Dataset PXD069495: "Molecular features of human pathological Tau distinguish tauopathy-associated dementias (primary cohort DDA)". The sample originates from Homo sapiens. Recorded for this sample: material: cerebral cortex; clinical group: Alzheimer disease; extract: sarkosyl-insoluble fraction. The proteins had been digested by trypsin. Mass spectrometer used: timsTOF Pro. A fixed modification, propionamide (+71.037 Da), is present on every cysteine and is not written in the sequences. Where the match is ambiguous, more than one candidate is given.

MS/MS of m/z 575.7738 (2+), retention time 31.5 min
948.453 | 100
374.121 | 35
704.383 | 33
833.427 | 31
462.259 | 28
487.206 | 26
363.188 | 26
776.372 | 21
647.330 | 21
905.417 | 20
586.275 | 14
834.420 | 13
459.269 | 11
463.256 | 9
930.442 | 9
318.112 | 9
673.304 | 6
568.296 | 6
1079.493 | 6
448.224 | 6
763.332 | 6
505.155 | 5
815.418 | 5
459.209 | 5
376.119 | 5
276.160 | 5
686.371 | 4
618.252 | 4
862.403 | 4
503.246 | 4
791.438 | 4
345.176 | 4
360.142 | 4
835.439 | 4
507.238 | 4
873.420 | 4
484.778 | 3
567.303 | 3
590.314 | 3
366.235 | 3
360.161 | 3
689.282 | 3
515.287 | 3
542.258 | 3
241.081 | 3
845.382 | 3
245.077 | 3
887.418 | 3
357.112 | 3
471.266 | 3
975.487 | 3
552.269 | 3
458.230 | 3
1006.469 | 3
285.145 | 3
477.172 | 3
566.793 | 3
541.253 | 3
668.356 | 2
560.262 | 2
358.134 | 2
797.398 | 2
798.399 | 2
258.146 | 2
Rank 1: AMDEEIVSEK (confidence 0.99)
Mods: none
Mass error: +9.3 ppm
Cleavages seen: 6 of 9
Protein match: Sodium/hydrogen exchanger 6 (SLC9A6, Q92581)
Residues whose order the peaks leave open: E5-I6, S8-K10
Ion assignments: y3 = 363.19, y4 = 462.26, y6 = 704.38, y7 = 833.43, y8 = 948.45, y9 = 1079.49, b3 = 318.11, b6 = 689.28, y2-H2O = 258.15, y3-H2O = 345.18, y6-H2O = 686.37, y7-H2O = 815.42, y8-H2O = 930.44, internal-DE = 245.08, internal-DEE = 374.12, internal-MDE = 376.12, internal-DEEI = 487.21